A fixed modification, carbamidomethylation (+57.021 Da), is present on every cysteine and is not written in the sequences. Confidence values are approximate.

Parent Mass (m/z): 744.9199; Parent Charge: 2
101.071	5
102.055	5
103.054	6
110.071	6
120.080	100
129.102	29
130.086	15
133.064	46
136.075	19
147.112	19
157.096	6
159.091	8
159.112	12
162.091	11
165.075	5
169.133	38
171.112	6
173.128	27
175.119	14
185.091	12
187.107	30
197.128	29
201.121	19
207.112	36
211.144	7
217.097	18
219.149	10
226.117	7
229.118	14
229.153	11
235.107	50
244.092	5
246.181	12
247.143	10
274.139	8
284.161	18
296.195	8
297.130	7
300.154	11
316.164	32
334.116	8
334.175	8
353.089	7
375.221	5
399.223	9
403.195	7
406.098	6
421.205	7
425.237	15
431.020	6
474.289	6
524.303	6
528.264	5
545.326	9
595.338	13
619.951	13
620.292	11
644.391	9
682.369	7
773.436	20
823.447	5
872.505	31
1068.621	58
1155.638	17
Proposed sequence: FSVSPVVEVAVEVK, 0.99
Theoretical neutral mass: 1487.8235 Da
Intensity explained: 72%
Bond coverage: 11 of 13
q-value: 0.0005
Protein: Elongation factor 2 (DASC09_040460, A0AAV5QQ82)
Protein positions: 483-496
Observed mass: 1487.825 Da
Residues whose order the peaks leave open: F1-S2, P5-V6
Annotation: 102.055 = Imm-E; 120.080 = Imm-F; 129.102 = y1-H2O; 130.086 = y1-NH3; 147.112 = y1; 157.096 = internal SP-CO; 159.112 = internal SV-CO; 169.133 = internal PV-CO; 171.112 = internal VA; 185.091 = internal SP; 187.107 = internal SV; 197.128 = internal PV; 201.121 = internal VE-CO; 207.112 = a2; 217.097 = b2-H2O; 229.118 = internal VE; 229.153 = y2-NH3; 235.107 = b2; 246.181 = y2; 274.139 = internal SVS; 284.161 = internal VSP; 296.195 = internal PVV; 300.154 = internal EVA; 316.164 = b3-H2O; 334.175 = b3; 375.221 = y3; 399.223 = internal VEVA; 403.195 = b4-H2O; 421.205 = b4; 425.237 = internal PVVE; 474.289 = y4; 524.303 = internal PVVEV; 545.326 = y5; 595.338 = internal PVVEVA; 644.391 = y6; 773.436 = y7; 872.505 = y8; 1068.621 = y10

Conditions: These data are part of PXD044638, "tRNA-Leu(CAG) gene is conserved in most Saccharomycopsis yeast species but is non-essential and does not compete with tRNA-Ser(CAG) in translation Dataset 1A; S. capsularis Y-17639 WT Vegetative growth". The sample analysed here came from Saccharomycopsis capsularis. Cells scraped from plates, lysed and digested with LysC/trypsin using Preomics iST kit, with or without iST column fractionation; C18 nanoLC (60 or 180 min gradient) on Q Exactive, data-dependent top-12 HCD. Digestion: trypsin. Measurements were performed with Q Exactive as the instrument. Processing: isotope clusters collapsed and converted to charge 1; other peaks left as measured.